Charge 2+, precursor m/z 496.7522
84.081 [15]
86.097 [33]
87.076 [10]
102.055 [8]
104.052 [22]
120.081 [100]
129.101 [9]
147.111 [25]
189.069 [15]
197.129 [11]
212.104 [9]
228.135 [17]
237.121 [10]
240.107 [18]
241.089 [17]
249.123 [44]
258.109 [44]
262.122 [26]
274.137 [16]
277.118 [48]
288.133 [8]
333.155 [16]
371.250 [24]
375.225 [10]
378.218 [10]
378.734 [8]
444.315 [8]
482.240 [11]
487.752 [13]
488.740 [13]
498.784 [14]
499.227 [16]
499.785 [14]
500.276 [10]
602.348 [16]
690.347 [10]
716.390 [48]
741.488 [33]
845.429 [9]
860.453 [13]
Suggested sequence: FENLNLDK (confidence 98%)
Calculated monoisotopic mass: 991.4975 Da
Precursor mass error: -7.7 ppm
Share of listed intensity explained: 49%
Bond coverage: 5 of 7
Protein match: Surface adhesion protein (PP_0168, Q88RG2)
Species: Pseudomonas putida
Measured neutral mass: 991.490 Da
Order taken from the database: L4-N5, L6-D7
Annotation:
84.081 [15] imm(K-NH3)
86.097 [33] imm(L/I)
87.076 [10] n/a
102.055 [8] imm(E)
104.052 [22] n/a
120.081 [100] imm(F)
129.101 [9] y1-H2O
147.111 [25] y1
189.069 [15] n/a
197.129 [11] n/a
212.104 [9] n/a
228.135 [17] internal NL
237.121 [10] n/a
240.107 [18] n/a
241.089 [17] n/a
249.123 [44] a2
258.109 [44] n/a
262.122 [26] n/a
274.137 [16] n/a
277.118 [48] b2
288.133 [8] n/a
333.155 [16] n/a
371.250 [24] n/a
375.225 [10] y3
378.218 [10] n/a
378.734 [8] n/a
444.315 [8] n/a
482.240 [11] n/a
487.752 [13] precursor-H2O(2+)
488.740 [13] n/a
498.784 [14] n/a
499.227 [16] n/a
499.785 [14] n/a
500.276 [10] n/a
602.348 [16] y5
690.347 [10] n/a
716.390 [48] y6
741.488 [33] n/a
845.429 [9] y7
860.453 [13] n/a

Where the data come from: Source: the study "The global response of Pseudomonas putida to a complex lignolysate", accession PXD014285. The origin of the sample is Pseudomonas putida KT2440. Cell pellet proteins extracted, quantified by BioRad DC assay, reduced, alkylated, trypsin digested; 20 ug peptides analysed on Agilent 1290 UHPLC coupled to 6550 iFunnel Q-TOF. Sample details: strain: KT2440; material: cell pellet; time: 10 hours. The proteins underwent trypsin digestion. Instrument | 6550 iFunnel Q-TOF LC/MS.